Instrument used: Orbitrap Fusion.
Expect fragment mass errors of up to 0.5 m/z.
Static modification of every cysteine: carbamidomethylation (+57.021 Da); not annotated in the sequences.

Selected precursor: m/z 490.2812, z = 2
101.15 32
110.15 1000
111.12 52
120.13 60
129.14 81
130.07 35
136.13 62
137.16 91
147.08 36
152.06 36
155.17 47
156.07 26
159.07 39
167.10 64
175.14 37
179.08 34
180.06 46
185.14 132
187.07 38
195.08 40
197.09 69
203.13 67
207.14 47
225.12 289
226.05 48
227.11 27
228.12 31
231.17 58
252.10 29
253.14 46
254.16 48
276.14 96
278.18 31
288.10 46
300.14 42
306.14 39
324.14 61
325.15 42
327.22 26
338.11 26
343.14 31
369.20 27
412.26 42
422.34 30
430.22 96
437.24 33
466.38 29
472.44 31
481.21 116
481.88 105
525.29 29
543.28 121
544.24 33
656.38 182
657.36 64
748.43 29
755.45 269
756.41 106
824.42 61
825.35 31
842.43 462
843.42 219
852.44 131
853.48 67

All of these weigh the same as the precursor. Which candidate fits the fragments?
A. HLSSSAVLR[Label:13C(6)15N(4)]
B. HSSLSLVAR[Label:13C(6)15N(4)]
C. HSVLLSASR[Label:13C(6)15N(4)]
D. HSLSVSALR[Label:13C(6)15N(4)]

The answer is C. Matched b and y ions stand at 4 for A, 5 for B, 11 for C and 8 for D.

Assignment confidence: 99%
Ions assigned: 167.10 = y1-H2O; 185.14 = y1; 197.09 = a2; 225.12 = b2; 254.16 = y2-H2O; 276.14 = b5^2+; 306.14 = b3-H2O; 324.14 = b3; 343.14 = y3; 412.26 = y4-H2O; 430.22 = y4; 437.24 = b4; 481.21 = precursor-H2O^2+; 525.29 = y5-H2O; 543.28 = y5; 544.24 = y5 isotope; 656.38 = y6; 657.36 = y6 isotope; 755.45 = y7; 756.41 = y7 isotope; 824.42 = y8-H2O; 825.35 = y8-H2O isotope; 842.43 = y8; 843.42 = y8 isotope